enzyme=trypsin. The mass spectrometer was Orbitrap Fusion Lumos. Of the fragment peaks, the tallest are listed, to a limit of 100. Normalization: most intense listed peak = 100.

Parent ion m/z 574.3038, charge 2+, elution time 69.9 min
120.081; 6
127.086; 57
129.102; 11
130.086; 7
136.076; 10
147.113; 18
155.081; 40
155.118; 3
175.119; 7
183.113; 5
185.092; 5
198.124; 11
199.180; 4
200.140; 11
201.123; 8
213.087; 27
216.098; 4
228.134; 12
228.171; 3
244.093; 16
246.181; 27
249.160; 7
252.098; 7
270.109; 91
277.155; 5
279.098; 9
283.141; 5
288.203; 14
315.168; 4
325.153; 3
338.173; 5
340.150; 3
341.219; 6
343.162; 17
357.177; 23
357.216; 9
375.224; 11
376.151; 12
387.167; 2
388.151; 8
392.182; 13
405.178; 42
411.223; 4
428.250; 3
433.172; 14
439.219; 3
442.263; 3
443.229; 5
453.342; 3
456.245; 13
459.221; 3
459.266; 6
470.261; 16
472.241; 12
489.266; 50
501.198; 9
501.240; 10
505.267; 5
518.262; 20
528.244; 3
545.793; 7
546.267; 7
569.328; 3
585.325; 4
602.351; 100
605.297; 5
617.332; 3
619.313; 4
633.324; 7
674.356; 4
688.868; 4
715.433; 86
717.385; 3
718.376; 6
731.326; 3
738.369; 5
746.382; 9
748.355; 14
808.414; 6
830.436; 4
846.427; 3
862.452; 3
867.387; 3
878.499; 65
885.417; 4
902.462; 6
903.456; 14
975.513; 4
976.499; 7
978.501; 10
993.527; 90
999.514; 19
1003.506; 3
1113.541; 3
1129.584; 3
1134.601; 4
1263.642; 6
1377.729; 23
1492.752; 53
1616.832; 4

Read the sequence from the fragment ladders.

With m/z 574.3038 and charge 2+, the precursor has a neutral mass of 1146.593 Da.

Start at 19.018 (water plus a proton) and follow the y series from the C-terminus:
y1 147.113: +128.095 = K
y2 246.181: +99.068 = V
y3 375.224: +129.043 = E
y4 489.266: +114.042 = N
y5 602.351: +113.085 = L/I
y6 715.433: +113.082 = L/I
y7 878.499: +163.066 = Y
y8 993.527: +115.028 = D
What remains between the final y ion and the whole peptide (MH+)? 154.07 = a gap that fits G + P (order open)

b series from the N-terminal end, starting value H+ (1.007):
b2 155.081: +154.074 = a gap that fits G + P (order open)
b3 270.109: +115.028 = D
b4 433.172: +163.063 = Y

Reading, N- to C-terminus: <154.074>DYLLNEVK (unresolved stretches are given as masses). Any L could be I.

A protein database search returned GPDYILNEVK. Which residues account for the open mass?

154.074 = GP (calculated 154.074)
Calculated mass 1146.592 Da; observed 1146.593 Da.

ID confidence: almost certain, 99%
Peak identities:
127.086	a2
129.102	y1-H2O
130.086	y1-NH3
136.076	Y immonium
147.113	y1
155.081	b2
185.092	internal PD-CO
213.087	internal PD
216.098	internal NE-CO
228.171	y2-H2O
244.093	internal NE
246.181	y2
249.160	internal YI-CO
252.098	b3-H2O
270.109	b3
277.155	internal YI
279.098	internal DY
341.219	internal ILN
357.177	internal LNE
357.216	y3-H2O
375.224	y3
376.151	internal PDY
392.182	internal DYI
405.178	a4
433.172	b4
470.261	internal ILNE
472.241	y4-NH3
489.266	y4
505.267	internal DYIL
528.244	b5-H2O
545.793	y9(2+)
585.325	y5-NH3
602.351	y5
715.433	y6
878.499	y7
975.513	y8-H2O
976.499	y8-NH3
993.527	y8
Probable second peptide in the scan: NLDIERPTYTNLNR [z=3] - y1 175.119, b2 228.134, b3 343.162, b4 456.245, y8 978.501, y9 1134.601, y10 1263.642